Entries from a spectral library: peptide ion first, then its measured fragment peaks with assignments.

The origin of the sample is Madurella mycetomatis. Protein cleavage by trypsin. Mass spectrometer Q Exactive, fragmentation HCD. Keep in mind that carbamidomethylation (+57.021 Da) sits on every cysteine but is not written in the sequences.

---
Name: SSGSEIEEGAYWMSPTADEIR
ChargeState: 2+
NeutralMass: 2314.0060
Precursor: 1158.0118
mz_values: [147.077,175.072,175.119,190.814,199.072,214.081,217.081,259.091,274.102,288.203,301.114,312.156,325.113,344.824,350.151,361.135,399.232,412.146,417.247,430.157,435.779,448.168,498.220,514.212,532.269,603.310,680.174,703.977,801.412,888.446,1019.488,1205.564,1207.557,1218.456,1246.547,1368.627,1440.664,1496.682,1509.264,1625.726,1710.729,1754.777]
intensity_values: [1395,1183,3159,912,2435,1154,1783,1245,1757,5073,1880,1287,1193,1102,1016,1156,1483,1711,4517,4316,999,1847,1320,1259,1678,1797,1278,1498,8960,7471,7041,10000,3250,1593,1860,6973,1703,7847,1875,4358,1663,3940]
assignment: ["a2","b2","y1",null,"int SE-H2O","b3-H2O","int SE","int EE","int GSE","y2","b4-H2O",null,null,null,"int YW","int SGSE","y3-H2O",null,"y3","b5-H2O",null,"b5",null,"int PTADE","y4","y5",null,null,"y7","y8","y9","y10",null,null,null,"y11",null,"y13",null,"y14",null,"y15"]
Reliability: 0.99

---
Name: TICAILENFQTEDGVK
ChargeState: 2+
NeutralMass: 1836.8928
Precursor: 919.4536
mz_values: [143.118,150.642,155.082,183.150,186.088,187.145,191.119,203.068,204.081,215.139,217.118,219.113,228.134,232.075,242.147,254.149,303.203,306.875,341.218,345.160,355.198,375.169,377.177,418.234,445.235,446.207,471.231,493.651,519.769,525.210,559.175,641.332,648.316,677.851,734.385,776.386,1037.481,1166.537,1279.623]
intensity_values: [1810,1550,1495,1552,1464,10000,1615,1893,5166,7012,8628,2240,8218,7017,2145,3826,3923,1855,4724,9146,4868,5625,1888,2629,2145,4812,2556,2373,2327,2654,2793,3235,4800,2678,2355,3362,3127,3926,6890]
assignment: [null,null,null,null,null,"a2",null,null,null,"b2",null,null,null,null,null,null,"y3",null,null,"int ICA",null,"b3",null,"y4",null,"b4",null,null,null,null,null,null,"y6",null,null,"y7","y9","y10","y11"]
Reliability: 0.99

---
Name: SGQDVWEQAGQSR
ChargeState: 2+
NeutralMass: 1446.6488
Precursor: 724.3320
mz_values: [141.702,155.082,159.091,162.087,162.427,175.119,187.107,199.108,226.611,227.066,231.931,244.093,245.123,247.110,258.145,273.119,301.115,388.146,447.233,487.210,518.269,646.324,679.050,739.298,747.871,748.327,775.367,816.441,961.446,1060.519,1061.501,1071.539,1171.119,1175.544,1176.532]
intensity_values: [477,652,695,734,594,1902,872,786,799,706,718,1165,1208,1624,705,817,1125,2598,1015,1000,2343,2969,875,880,980,1100,4648,952,10000,1782,1401,1702,1055,1515,1541]
assignment: [null,null,"imm(W)",null,null,"y1",null,null,null,null,null,"int QD","a3",null,null,"b3","int GQD","b4","y4","b5","y5","y6",null,null,null,null,"y7",null,"y8","y9",null,null,null,"y10",null]
Reliability: 0.99

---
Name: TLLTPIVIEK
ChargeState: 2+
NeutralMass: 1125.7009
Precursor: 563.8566
mz_values: [142.122,143.118,147.112,159.091,159.113,170.059,171.112,173.128,177.102,183.113,183.149,185.165,187.071,187.108,187.144,199.107,200.139,201.123,205.097,211.125,211.144,213.160,215.119,215.139,219.134,228.135,233.128,233.164,240.134,243.133,258.144,262.119,267.110,276.155,282.182,294.181,310.180,310.213,312.191,319.109,319.141,328.221,383.264,386.160,389.239,393.247,395.303,404.166,411.260,423.296,425.277,487.202,488.307,504.699,506.334,524.341,552.342,601.394,619.411,698.443,799.498,912.570,1008.380,1026.386]
intensity_values: [547,797,591,674,296,215,521,443,227,303,1774,627,344,363,10000,242,881,428,476,257,2581,645,215,3674,434,317,281,228,327,275,676,471,241,864,300,480,257,3040,801,416,1072,324,363,273,1459,250,455,413,1035,699,341,235,1320,332,447,742,457,425,212,1974,870,842,263,477]
assignment: [null,null,"y1",null,null,null,"int TP-CO",null,null,null,"int PI-CO","int IV-CO",null,null,"a2","int TP",null,null,null,null,"int PI","int IV",null,"b2",null,null,null,null,null,"int IE","y2-H2O",null,null,"y2",null,"int LTP-H2O",null,"b3-H2O","int LTP",null,null,"b3",null,null,"y3",null,null,null,"b4-H2O","int PIVI","int LLTP",null,"y4",null,null,null,"int PIVIE","y5",null,"y6","y7","y8",null,null]
Reliability: 0.99